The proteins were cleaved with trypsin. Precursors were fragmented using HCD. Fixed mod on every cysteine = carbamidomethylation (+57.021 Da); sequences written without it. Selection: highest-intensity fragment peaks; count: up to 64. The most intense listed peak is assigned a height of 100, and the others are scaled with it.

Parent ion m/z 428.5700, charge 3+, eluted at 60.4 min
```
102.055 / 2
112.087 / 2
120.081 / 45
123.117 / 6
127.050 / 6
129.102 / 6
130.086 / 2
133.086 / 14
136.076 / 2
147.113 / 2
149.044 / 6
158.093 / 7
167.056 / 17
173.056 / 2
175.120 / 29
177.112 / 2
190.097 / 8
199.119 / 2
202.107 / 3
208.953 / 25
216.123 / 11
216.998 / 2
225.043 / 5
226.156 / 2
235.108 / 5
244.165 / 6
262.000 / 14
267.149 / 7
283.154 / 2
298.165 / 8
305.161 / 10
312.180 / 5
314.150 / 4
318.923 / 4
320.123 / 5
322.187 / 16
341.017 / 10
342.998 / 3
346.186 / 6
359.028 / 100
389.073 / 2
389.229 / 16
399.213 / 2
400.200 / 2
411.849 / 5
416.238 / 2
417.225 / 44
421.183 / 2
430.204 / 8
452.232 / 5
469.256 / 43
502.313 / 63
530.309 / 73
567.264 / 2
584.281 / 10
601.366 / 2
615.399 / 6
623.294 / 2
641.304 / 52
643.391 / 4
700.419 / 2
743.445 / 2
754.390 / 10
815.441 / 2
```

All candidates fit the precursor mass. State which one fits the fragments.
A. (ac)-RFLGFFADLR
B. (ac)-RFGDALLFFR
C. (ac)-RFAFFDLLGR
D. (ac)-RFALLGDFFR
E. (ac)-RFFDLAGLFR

D = (ac)-RFALLGDFFR.

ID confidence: 99%
Peak labels:
b4: 530.309
a4: 502.313
y5: 641.304
immonium F: 120.081
b3: 417.225
y3: 469.256
y1: 175.120
y2: 322.187
a3: 389.229
y4: 584.281
y6: 754.390
y2-NH3: 305.161
y1-NH3: 158.093
a5: 615.399
b2: 346.186
int GDF: 320.123
y3-NH3: 452.232
b5: 643.391
b3-NH3: 400.200
y5-H2O: 623.294
b1: 199.119
b3-H2O: 399.213
b6: 700.419
immonium R-NH3: 112.087
y4-NH3: 567.264
int GD: 173.056
b7: 815.441